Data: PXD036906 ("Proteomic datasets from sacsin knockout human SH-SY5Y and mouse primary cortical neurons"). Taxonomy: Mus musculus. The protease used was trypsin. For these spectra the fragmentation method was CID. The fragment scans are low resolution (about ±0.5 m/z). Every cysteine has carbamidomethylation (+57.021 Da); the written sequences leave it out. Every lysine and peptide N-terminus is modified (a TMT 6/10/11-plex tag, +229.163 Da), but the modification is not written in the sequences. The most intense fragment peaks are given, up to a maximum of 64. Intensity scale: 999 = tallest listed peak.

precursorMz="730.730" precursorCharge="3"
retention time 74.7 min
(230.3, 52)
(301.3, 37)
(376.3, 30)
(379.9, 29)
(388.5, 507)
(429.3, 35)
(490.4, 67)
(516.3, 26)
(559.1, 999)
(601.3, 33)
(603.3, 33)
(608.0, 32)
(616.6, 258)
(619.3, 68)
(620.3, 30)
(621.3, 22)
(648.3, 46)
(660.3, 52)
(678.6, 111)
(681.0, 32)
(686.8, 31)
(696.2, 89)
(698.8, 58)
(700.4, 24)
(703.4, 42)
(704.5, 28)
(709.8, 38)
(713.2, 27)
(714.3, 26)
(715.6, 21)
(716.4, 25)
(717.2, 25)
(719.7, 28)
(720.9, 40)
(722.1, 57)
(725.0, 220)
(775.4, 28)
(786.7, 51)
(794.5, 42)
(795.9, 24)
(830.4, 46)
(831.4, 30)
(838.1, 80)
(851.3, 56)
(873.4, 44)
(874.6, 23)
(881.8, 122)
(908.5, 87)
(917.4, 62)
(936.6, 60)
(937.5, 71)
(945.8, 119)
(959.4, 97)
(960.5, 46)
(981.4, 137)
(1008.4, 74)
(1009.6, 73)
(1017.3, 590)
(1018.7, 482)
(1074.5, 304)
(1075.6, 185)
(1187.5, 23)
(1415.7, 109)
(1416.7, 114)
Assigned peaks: 301.3 b1, 376.3 y1, 388.5 y4²⁺, 429.3 b2, 490.4 y2, 516.3 b3, 559.1 y13³⁺ or y7²⁺, 601.3 y3-H2O, 603.3 b4, 616.6 y8²⁺, 619.3 y3, 620.3 y3 iso1, 660.3 b5, 681.0 y9²⁺, 725.0 precursor-H2O³⁺, 775.4 y4, 794.5 y12²⁺, 830.4 b7, 831.4 b7 iso1, 838.1 y13²⁺, 881.8 y14²⁺, 945.8 y15²⁺, 959.4 b8, 960.5 b8 iso1, 1074.5 b9, 1075.6 b9 iso1, 1187.5 b10, 1415.7 b12, 1416.7 b12 iso1
Best match: AQSSGAVEDILDRENK
Assignment confidence: high
Mods: only the fixed ones | Formula: C86[13C]8H158N24[15N]2O33 | Matched intensity: 58% | Bonds covered: 13 of 15